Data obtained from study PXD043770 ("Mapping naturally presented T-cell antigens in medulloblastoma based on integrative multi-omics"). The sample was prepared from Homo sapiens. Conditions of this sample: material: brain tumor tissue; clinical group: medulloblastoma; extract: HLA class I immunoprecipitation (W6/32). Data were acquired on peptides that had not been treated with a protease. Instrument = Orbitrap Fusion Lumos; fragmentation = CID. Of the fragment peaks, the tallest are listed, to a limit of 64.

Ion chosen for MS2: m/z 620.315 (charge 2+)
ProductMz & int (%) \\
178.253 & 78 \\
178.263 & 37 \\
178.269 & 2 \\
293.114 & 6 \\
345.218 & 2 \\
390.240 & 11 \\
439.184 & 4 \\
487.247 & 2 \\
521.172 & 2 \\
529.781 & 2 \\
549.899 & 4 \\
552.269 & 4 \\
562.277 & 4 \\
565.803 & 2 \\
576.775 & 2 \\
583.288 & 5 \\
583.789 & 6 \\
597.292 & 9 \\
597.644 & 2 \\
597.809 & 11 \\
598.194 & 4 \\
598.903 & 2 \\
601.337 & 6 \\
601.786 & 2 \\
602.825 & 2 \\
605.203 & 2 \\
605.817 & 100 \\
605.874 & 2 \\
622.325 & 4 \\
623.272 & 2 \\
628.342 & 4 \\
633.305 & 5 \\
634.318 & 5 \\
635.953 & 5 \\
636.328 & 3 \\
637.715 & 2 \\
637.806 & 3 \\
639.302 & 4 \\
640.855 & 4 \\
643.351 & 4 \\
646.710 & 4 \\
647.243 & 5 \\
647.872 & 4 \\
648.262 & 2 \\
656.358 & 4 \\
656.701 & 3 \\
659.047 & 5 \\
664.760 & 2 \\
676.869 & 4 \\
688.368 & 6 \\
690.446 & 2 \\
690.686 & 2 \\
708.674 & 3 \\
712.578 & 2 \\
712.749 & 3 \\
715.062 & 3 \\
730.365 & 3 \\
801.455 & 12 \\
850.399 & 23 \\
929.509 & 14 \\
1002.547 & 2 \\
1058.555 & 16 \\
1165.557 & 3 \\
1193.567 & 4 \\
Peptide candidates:
1) LIYPNSIQEY [99%]
Modifications: none
Chemical formula: C58H86N12O18
Calculated monoisotopic mass: 1238.6183 Da
Intensity explained: 21%
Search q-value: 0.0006
Protein: Lysosomal-associated transmembrane protein 4B (LAPTM4B, Q86VI4)
Location: 214-223
Protein's organism: Homo sapiens
Precursor neutral mass: 1238.615 Da
Peak labels:
m/z 439.184: y3
m/z 552.269: y4
m/z 639.302: y5
m/z 850.399: y7
m/z 390.240: b3
m/z 601.337: b5
m/z 688.368: b6
m/z 801.455: b7
m/z 929.509: b8
m/z 1058.555: b9
m/z 293.114: y2-H2O